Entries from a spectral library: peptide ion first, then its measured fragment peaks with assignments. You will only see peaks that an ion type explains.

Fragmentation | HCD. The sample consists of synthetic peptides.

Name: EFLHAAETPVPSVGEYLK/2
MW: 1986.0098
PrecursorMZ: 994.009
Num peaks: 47
110.07 57 imm. H
129.10 7 y1-H2O
130.09 5 y1-NH3
136.08 12 imm. Y
147.11 15 y1
209.10 21 int(HA)
223.15 6 int(LH-CO)
249.12 9 a2
251.15 9 int(LH)
260.20 14 y2
277.12 14 b2
280.14 5 int(HAA)
322.19 7 int(LHA)
341.18 6 int(PSVG)
350.13 8 int(GEY)
409.18 8 int(HAAE)
423.26 16 y3
470.22 19 int(PSVGE)
499.26 23 a4
509.25 18 b4-H2O
527.26 40 b4
552.30 9 y4
570.30 17 a5
580.29 13 b5-H2O
598.30 46 b5
609.32 30 y5
633.29 13 int(PSVGEY)
641.34 5 a6
651.32 9 b6-H2O
669.33 26 b6
708.39 11 y6
780.36 9 b7-H2O
798.37 26 b7
874.46 6 y8-H2O
881.41 18 b8-H2O
892.47 100 y8
899.42 21 b8
985.00 9 parent-H2O^2
985.50 12 parent-H2O^2+i
1077.54 10 b10-H2O
1088.59 46 y10
1095.54 26 b10
1189.64 25 y11
1300.68 6 y12-H2O
1318.69 13 y12
1389.72 33 y13
1460.75 25 y14
Posterior probability: 0.99

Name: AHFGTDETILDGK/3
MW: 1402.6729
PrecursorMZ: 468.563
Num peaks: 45
102.05 9 imm. E
110.07 5 imm. H
120.08 7 imm. F
129.10 9 y1-H2O
130.09 3 y1-NH3
147.11 7 y1
181.11 3 a2
186.12 6 y2-H2O
187.14 17 int(TI-CO)
199.18 3 int(IL-CO)
204.13 54 y2
209.10 33 b2
215.14 7 int(TI)
217.08 3 int(TD)
227.18 3 int(IL)
245.08 6 int(DE)
273.17 7 y5^2
301.15 5 y3-H2O
319.16 42 y3
356.17 12 b3
379.66 3 b7^2
413.19 6 b4
421.17 12 b8-H2O^2
430.18 4 b8^2
432.24 100 y4
462.56 11 parent-H2O^3
462.89 13 parent-H2O^3+i
477.72 3 b9-H2O^2
478.22 3 b9-H2O^2+i
496.23 9 b5-H2O
514.24 9 b5
545.33 55 y5
611.25 6 b6-H2O
628.36 2 y6-H2O
629.26 36 b6
646.37 35 y6
730.31 4 a7
757.41 3 y7-H2O
758.31 35 b7
775.41 4 y7
841.34 33 b8-H2O
859.35 24 b8
872.43 3 y8-H2O
954.42 3 b9-H2O
972.44 3 b9
Posterior probability: 0.99